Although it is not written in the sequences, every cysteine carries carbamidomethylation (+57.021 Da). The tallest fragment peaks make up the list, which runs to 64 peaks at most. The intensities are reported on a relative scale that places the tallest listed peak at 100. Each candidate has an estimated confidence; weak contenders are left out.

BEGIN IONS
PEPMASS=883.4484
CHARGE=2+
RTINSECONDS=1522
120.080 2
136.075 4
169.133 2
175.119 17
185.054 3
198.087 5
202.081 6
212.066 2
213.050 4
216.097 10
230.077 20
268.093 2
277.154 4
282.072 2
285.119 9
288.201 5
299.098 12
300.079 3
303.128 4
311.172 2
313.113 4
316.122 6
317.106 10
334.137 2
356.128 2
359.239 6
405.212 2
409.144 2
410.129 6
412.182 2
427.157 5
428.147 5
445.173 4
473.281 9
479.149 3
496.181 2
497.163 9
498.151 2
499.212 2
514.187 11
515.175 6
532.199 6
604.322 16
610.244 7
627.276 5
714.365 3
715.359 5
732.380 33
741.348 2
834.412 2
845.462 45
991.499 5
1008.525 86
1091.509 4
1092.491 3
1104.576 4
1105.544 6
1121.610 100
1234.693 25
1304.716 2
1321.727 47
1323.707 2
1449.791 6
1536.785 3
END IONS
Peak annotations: 136.075 is Imm-Y, 175.119 is y1, 198.087 is internal SQ-H2O, 202.081 is a2, 212.066 is b2-H2O, 213.050 is b2-NH3, 216.097 is internal SQ, 230.077 is b2, 277.154 is internal LY, 285.119 is internal SQS-H2O, 288.201 is y2, 299.098 is b3-H2O, 300.079 is b3-NH3, 303.128 is internal SQS, 317.106 is b3, 359.239 is y3, 405.212 is internal YLQ, 427.157 is b4-H2O, 473.281 is y4, 514.187 is b5-H2O, 515.175 is b5-NH3, 532.199 is b5, 604.322 is y5, 627.276 is b6-H2O, 715.359 is y6-NH3, 732.380 is y6, 845.462 is y7, 991.499 is y8-NH3, 1008.525 is y8, 1104.576 is y9-NH3, 1121.610 is y9, 1234.693 is y10, 1321.727 is y11, 1449.791 is y12
Top candidate: DNSQSILYLQMNALR
Conf.: 99%
Not ruled out: none close
PTMs: none
Elemental formula: C75H124N22O25S
Monoisotopic mass: 1764.8829 Da
Backbone bonds with an ion: 13 of 14
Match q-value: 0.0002
Residues whose order the peaks leave open: D1-N2

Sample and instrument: Protein cleavage by trypsin. Tandem mass spectra were obtained on Orbitrap Fusion Lumos by means of HCD fragmentation.